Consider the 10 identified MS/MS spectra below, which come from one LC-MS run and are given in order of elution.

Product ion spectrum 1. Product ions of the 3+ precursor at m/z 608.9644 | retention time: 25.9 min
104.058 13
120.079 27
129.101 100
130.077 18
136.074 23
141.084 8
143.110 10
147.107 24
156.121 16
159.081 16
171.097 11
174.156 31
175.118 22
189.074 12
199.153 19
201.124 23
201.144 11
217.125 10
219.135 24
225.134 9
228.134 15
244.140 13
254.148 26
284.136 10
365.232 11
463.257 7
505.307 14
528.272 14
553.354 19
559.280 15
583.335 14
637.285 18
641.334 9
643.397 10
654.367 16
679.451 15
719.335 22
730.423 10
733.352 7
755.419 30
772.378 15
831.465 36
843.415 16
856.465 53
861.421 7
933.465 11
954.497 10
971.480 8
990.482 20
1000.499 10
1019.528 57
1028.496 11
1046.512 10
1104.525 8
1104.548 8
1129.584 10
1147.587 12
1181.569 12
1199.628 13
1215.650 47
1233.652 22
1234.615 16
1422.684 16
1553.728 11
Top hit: ASIMGMSQYTTASHIAR (99%)
Calculated monoisotopic mass: 1823.8658 Da; Bonds covered: 10 of 16
What each peak is:
  136.074 Imm-Y
  175.118 y_1
  254.148 b_3-H2O
  583.335 y_5
  654.367 y_6
  755.419 y_7
  856.465 y_8
  1019.528 y_9
  1129.584 y_10-H2O
  1147.587 y_10
  1234.615 y_11
  1422.684 y_13
  1553.728 y_14

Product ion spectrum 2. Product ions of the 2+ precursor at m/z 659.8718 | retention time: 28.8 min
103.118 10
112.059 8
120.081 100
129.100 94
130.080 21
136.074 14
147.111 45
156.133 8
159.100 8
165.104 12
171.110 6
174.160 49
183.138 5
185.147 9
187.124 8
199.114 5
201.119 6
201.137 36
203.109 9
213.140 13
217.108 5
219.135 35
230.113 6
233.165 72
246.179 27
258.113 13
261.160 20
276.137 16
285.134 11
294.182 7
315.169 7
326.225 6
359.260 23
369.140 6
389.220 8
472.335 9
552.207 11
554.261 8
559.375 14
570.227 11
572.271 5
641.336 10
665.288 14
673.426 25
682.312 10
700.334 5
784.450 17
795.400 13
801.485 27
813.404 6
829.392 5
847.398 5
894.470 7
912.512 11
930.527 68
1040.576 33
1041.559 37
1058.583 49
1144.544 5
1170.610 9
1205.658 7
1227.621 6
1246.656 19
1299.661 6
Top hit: LFQEQNSIIVK (99%)
Calculated monoisotopic mass: 1317.7293 Da; Bonds covered: 10 of 10
What each peak is:
  120.081 Imm-F
  147.111 y_1
  233.165 a_2
  246.179 y_2
  261.160 b_2
  276.137 FQ internal
  315.169 NSI internal
  359.260 y_3
  389.220 b_3
  559.375 y_5
  673.426 y_6
  784.450 y_7-NH3
  801.485 y_7
  829.392 b_7-H2O
  847.398 b_7
  912.512 y_8-H2O
  930.527 y_8
  1040.576 y_9-H2O
  1041.559 y_9-NH3
  1058.583 y_9
  1205.658 y_10

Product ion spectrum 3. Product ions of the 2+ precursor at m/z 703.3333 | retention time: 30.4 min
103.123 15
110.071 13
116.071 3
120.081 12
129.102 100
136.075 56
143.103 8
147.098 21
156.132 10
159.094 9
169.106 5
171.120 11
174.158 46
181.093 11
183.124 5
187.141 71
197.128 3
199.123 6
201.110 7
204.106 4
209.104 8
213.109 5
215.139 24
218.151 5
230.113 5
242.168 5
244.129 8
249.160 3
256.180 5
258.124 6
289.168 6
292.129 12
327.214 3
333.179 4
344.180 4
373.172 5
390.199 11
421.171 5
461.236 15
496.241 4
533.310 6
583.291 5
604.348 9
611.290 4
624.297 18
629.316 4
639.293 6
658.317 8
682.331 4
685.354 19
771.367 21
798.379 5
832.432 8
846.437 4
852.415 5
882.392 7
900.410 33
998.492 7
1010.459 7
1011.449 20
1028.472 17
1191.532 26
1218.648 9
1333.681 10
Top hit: TLYQEFYANEK (99%)
Calculated monoisotopic mass: 1404.6561 Da; Bonds covered: 7 of 10
What each peak is:
  120.081 Imm-F
  129.102 y_1-H2O
  136.075 Imm-Y
  197.128 b_2-H2O
  215.139 b_2
  292.129 YQ internal
  373.172 y_3-NH3
  390.199 y_3
  421.171 YQE internal
  461.236 y_4
  624.297 y_5
  771.367 y_6
  882.392 y_7-H2O
  900.410 y_7
  1010.459 y_8-H2O
  1011.449 y_8-NH3
  1028.472 y_8
  1191.532 y_9

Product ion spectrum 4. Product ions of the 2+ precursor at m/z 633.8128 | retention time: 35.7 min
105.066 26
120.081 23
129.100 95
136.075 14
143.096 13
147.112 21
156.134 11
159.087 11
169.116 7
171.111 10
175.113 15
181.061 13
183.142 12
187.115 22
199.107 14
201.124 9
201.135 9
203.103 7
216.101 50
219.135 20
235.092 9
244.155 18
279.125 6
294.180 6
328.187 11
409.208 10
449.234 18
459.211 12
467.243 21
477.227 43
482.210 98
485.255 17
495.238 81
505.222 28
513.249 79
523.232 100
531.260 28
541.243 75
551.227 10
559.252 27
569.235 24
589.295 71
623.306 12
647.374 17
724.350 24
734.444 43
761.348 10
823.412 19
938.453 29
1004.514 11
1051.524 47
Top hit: SQLDVTVDFDK (99%)
Calculated monoisotopic mass: 1265.6139 Da; Bonds covered: 7 of 10
What each peak is:
  120.081 Imm-F
  129.100 y_1-H2O
  147.112 y_1
  216.101 b_2
  409.208 y_3
  623.306 y_5
  724.350 y_6
  823.412 y_7
  938.453 y_8
  1051.524 y_9

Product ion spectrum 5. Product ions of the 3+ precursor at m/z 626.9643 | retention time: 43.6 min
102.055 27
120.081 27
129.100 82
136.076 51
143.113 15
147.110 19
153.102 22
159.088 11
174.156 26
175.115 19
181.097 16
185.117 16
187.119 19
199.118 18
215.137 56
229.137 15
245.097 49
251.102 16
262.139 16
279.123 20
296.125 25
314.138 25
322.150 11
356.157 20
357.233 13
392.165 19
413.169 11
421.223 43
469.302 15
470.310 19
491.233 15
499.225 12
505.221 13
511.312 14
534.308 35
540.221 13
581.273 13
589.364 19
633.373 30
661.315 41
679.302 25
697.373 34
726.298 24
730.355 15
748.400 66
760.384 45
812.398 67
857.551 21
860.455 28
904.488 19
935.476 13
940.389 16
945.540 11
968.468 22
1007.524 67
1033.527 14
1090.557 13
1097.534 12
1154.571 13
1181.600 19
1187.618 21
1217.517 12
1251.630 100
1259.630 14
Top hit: ELPSEPEEGVDYLVM[Oxidation]R (90%)
Calculated monoisotopic mass: 1877.8717 Da; Bonds covered: 6 of 15
What each peak is:
  102.055 a_1
  136.076 Imm-Y
  215.137 a_2
  296.125 PSE-H2O internal
  314.138 PSE internal
  322.150 y_2
  413.169 PEEG internal
  421.223 y_3
  470.310 y_4-CH4SO
  534.308 y_4
  633.373 y_5-CH4SO
  697.373 y_5
  748.400 y_6-CH4SO
  812.398 y_6
  904.488 y_8-CH4SO
  1033.527 y_9-CH4SO
  1097.534 y_9
  1259.630 y_11-CH4SO

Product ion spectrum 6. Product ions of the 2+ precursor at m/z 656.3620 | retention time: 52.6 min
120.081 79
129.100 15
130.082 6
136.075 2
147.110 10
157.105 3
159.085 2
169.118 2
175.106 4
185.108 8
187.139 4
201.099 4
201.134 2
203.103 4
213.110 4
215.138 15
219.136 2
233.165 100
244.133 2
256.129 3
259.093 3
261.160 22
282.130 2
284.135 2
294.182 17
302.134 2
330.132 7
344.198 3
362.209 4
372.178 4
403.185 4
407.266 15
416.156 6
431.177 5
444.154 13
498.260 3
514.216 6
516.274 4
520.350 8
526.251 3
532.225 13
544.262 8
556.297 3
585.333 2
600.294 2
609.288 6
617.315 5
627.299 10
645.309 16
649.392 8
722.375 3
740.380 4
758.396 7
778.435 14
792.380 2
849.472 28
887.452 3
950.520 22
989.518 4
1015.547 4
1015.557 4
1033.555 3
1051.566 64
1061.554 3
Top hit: FITTAEEIIFK (99%)
Calculated monoisotopic mass: 1310.7122 Da; Bonds covered: 9 of 10
What each peak is:
  120.081 Imm-F
  147.110 y_1
  175.106 TT-CO internal
  203.103 TT internal
  215.138 IT internal
  233.165 a_2
  259.093 EE internal
  261.160 b_2
  294.182 y_2
  302.134 TAE internal
  330.132 AEE internal
  344.198 b_3-H2O
  362.209 b_3
  372.178 EEI internal
  403.185 TTAE internal
  407.266 y_3
  431.177 TAEE internal
  520.350 y_4
  649.392 y_5
  778.435 y_6
  792.380 b_7
  849.472 y_7
  887.452 b_8-H2O
  950.520 y_8
  1033.555 y_9-H2O
  1051.566 y_9

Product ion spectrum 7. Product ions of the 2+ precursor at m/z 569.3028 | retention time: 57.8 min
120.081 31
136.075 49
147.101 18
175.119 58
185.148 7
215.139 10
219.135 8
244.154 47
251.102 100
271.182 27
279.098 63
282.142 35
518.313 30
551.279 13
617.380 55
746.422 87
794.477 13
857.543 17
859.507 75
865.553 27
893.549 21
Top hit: DYLEVLVMR (99%)
Calculated monoisotopic mass: 1136.5900 Da; Bonds covered: 5 of 8
What each peak is:
  136.075 Imm-Y
  175.119 y_1
  251.102 a_2
  279.098 b_2
  518.313 y_4
  617.380 y_5
  746.422 y_6
  859.507 y_7

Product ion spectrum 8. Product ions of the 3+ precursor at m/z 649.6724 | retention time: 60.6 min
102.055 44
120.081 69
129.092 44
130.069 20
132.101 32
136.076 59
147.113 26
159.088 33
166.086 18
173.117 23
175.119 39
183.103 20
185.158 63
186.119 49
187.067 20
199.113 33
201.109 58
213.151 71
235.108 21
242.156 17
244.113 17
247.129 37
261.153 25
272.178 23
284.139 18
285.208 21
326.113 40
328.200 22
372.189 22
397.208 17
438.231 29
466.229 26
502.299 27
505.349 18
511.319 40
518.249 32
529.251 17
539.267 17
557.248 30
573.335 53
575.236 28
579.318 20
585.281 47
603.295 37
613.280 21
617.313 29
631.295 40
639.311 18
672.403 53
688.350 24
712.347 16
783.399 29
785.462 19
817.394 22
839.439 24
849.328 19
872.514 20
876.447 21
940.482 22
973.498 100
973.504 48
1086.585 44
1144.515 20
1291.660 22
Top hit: EPSGIIGEYESLVAIQNK (90%)
Calculated monoisotopic mass: 1945.9997 Da; Bonds covered: 6 of 17
What each peak is:
  102.055 a_1
  136.076 Imm-Y
  147.113 y_1
  261.153 y_2
  372.189 y_3-NH3
  466.229 b_5-H2O
  502.299 y_4
  573.335 y_5
  579.318 b_6-H2O
  672.403 y_6
  872.514 y_8
  1144.515 b_11-H2O

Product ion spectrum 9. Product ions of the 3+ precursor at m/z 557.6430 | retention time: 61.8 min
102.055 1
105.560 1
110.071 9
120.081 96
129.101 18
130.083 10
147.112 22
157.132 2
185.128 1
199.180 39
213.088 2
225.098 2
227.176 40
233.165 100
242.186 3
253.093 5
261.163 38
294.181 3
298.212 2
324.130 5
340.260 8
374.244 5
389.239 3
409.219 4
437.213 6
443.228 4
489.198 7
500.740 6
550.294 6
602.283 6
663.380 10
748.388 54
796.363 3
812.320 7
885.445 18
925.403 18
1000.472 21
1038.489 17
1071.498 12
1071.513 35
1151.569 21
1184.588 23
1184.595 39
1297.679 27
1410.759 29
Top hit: FILLLADHPDFELK (99%)
Calculated monoisotopic mass: 1669.9079 Da; Bonds covered: 9 of 13
What each peak is:
  102.055 Imm-E
  110.071 Imm-H
  120.081 Imm-F
  129.101 y_1-H2O
  147.112 y_1
  157.132 LA-CO internal
  185.128 LA internal
  199.180 IL-CO internal
  213.088 PD internal
  225.098 DH-CO internal
  227.176 IL internal
  233.165 a_2
  242.186 y_2-H2O
  253.093 DH internal
  261.163 b_2
  298.212 LLA internal
  324.130 ADH internal
  340.260 ILL internal
  374.244 b_3
  389.239 y_3
  437.213 LADH internal
  443.228 y_7(2+)
  489.198 PDFE internal
  500.740 y_8(2+)
  602.283 PDFEL internal
  748.388 y_6
  885.445 y_7
  1000.472 y_8
  1071.513 y_9
  1184.595 y_10
  1297.679 y_11
  1410.759 y_12

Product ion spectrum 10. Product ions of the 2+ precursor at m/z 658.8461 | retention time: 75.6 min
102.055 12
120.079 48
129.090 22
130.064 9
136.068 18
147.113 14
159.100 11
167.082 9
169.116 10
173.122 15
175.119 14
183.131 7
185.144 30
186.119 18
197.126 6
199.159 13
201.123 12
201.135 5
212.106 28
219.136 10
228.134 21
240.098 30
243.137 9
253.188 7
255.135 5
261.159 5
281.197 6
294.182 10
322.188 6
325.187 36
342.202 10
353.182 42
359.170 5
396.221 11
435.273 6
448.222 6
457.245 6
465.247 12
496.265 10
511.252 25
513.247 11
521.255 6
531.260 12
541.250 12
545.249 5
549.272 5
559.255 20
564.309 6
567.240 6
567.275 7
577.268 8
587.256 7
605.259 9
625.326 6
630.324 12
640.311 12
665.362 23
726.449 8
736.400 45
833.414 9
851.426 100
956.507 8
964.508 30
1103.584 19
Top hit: [Gln->pyro-Glu]-QQLLDATEIFR (99%)
Calculated monoisotopic mass: 1315.6772 Da; Bonds covered: 9 of 10
What each peak is:
  102.055 Imm-E
  120.079 Imm-F
  175.119 y_1
  212.106 a_2
  240.098 b_2
  261.159 IF internal
  322.188 y_2
  325.187 a_3
  342.202 LLD internal
  353.182 b_3
  435.273 y_3
  564.309 y_4
  665.362 y_5
  736.400 y_6
  833.414 y_7-H2O
  851.426 y_7
  964.508 y_8

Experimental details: Digestion protease: trypsin.